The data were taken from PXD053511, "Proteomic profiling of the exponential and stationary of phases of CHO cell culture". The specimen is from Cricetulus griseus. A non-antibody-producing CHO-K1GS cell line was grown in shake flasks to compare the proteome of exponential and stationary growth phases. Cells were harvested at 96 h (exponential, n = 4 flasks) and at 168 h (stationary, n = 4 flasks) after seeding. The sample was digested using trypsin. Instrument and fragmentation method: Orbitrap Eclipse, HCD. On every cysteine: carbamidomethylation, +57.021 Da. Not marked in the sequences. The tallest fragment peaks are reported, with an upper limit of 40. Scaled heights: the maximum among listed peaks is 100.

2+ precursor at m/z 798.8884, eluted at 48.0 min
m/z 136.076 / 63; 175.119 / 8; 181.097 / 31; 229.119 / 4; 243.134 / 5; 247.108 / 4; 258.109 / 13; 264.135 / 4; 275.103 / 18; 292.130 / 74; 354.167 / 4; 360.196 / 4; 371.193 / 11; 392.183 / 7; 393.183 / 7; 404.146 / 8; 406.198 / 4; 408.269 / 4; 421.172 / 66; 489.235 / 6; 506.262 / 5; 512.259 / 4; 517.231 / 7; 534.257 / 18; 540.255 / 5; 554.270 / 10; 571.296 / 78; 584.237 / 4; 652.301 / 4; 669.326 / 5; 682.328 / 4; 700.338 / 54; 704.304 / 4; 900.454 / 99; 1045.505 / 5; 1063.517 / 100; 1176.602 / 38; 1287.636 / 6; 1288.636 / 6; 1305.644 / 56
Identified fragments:
175.119 → y1
360.196 → y3
571.296 → y5
700.338 → y6
900.454 → y8
1063.517 → y9
1176.602 → y10
1305.644 → y11
292.130 → b2
421.172 → b3
534.257 → b4
554.270 → y5-NH3
682.328 → y6-H2O
1045.505 → y9-H2O
1287.636 → y11-H2O
275.103 → b2-NH3
404.146 → b3-NH3
517.231 → b4-NH3
264.135 → a2
506.262 → a4
229.119 → int(VE)
243.134 → int(EL)
258.109 → int(QE)
371.193 → int(QEL)
406.198 → int(ELY)
136.076 → immonium Y
1288.636 → y11-H2O+i
Putative peptide: YQELYTVEPNNAR
How sure: 99%
Runners-up: none close
Mods: none
Calculated mass: 1595.7580 Da
Bonds covered: 8 of 12
Precursor neutral mass: 1595.762 Da
Order not shown by the fragments: Y1-Q2, T6-V7, P9-N10, N11-A12